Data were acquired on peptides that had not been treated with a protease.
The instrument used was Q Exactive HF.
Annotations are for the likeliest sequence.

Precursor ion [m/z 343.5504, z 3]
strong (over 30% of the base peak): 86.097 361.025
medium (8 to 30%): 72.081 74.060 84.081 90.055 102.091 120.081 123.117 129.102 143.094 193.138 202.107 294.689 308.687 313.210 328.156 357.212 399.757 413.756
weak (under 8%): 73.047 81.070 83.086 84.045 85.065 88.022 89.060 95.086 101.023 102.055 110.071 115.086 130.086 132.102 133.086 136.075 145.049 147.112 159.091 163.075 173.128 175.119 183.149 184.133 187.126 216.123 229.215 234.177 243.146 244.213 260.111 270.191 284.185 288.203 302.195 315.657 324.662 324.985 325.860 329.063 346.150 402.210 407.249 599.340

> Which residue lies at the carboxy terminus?
A (alanine).

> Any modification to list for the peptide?
No reportable modification.

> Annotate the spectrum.
mz,ion
72.081,V immonium
86.097,L/I immonium
90.055,y1
120.081,F immonium
308.687,b5^2
313.210,b2
357.212,b6^2
413.756,b7^2
599.340,b5-NH3

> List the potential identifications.
RRFGVPIIA (prob. 98%)